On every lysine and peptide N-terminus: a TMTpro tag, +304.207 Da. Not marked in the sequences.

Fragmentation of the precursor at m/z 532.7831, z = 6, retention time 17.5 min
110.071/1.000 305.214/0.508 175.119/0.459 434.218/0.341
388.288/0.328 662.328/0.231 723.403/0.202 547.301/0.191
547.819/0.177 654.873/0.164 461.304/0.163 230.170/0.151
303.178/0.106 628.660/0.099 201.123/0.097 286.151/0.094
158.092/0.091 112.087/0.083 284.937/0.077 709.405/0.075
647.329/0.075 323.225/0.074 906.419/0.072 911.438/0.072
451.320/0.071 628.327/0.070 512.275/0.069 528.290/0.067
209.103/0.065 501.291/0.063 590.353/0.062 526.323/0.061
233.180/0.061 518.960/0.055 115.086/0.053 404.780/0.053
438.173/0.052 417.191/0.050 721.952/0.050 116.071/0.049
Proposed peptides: {"AKNEQEHHAGGDSQKDIMQR": "99%"}
Modifications: only the fixed ones
Calculated monoisotopic mass: 3190.6723 Da
Precursor mass error: -5.4 ppm
Bond coverage: 13 of 19
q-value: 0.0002
Measured neutral mass: 3190.655 Da
Residues whose order the peaks leave open: A1-K2, N3-E4, A9-D12, S13-Q14
Peaks accounted for:
175.12 y1
303.18 y2
434.22 y3
547.30 y4
662.33 y5
547.82 y6 2+
404.78 b2 2+
526.32 b4 2+
590.35 b5 2+
654.87 b6 2+
723.40 b7 2+
528.29 b8 3+
628.33 b12 3+
158.09 y1-NH3
286.15 y2-NH3
417.19 y3-NH3
209.10 internal-HA
110.07 imm H
112.09 imm R-NH3
305.21 tag ion
628.66 b12 3+ isotope

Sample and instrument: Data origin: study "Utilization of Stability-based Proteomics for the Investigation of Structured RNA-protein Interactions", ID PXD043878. The sample was taken from Homo sapiens. Recorded for this sample: strain: LNCaP; material: nuclear lysate. Protease used: trypsin. Acquisition: HCD on Orbitrap Exploris 480.